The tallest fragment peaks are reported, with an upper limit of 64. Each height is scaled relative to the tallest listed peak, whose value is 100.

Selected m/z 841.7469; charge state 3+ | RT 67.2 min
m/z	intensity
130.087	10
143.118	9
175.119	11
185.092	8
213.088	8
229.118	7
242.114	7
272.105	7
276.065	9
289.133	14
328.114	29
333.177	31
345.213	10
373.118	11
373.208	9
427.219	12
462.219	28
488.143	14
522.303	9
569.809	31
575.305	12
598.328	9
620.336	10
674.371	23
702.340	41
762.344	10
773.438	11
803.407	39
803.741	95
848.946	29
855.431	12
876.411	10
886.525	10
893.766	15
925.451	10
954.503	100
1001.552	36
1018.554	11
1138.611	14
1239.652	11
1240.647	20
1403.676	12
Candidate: DPDC(cam)KPTIDLETHDIVVIEGEK
Reliability: secure, 99%
Formula: C108H175N27O40S
Calculated monoisotopic mass: 2522.2210 Da
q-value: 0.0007
Protein match: Titin (Ttn, A2ASS6)
Taxon: Mus musculus
Neutral mass: 2522.219 Da
Order not fixed by the main ion series: P6-E11, G20-K22
Peak annotations: 333.177 [y(3)], 462.219 [y(4)], 575.305 [y(5)], 674.371 [y(6)], 773.438 [y(7)], 886.525 [y(8)], 1001.552 [y(9)], 1138.611 [y(10)], 569.809 [y(10)^2], 1239.652 [y(11)], 620.336 [y(11)^2], 954.503 [y(17)^2], 1018.554 [y(18)^2], 803.407 [y(21)^3], 213.088 [b(2)], 328.114 [b(3)], 488.143 [b(4)], 130.087 [y(1)-17], 185.092 [a(2)], 229.118 [ID internal], 276.065 [DC(cam) internal], 289.133 [C(cam)K internal], 373.118 [PDC(cam) internal], 427.219 [PTID internal], 803.741 [y(21)^3 iso1]

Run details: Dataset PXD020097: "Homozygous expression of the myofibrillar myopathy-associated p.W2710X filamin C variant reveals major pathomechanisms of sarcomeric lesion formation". Sample source (organism): Mus musculus. Sample conditions: material: soleus muscle fiber sarcoplasm, laser-microdissected; extract: tryptic digest. Proteolysis: trypsin. The data come from Q Exactive.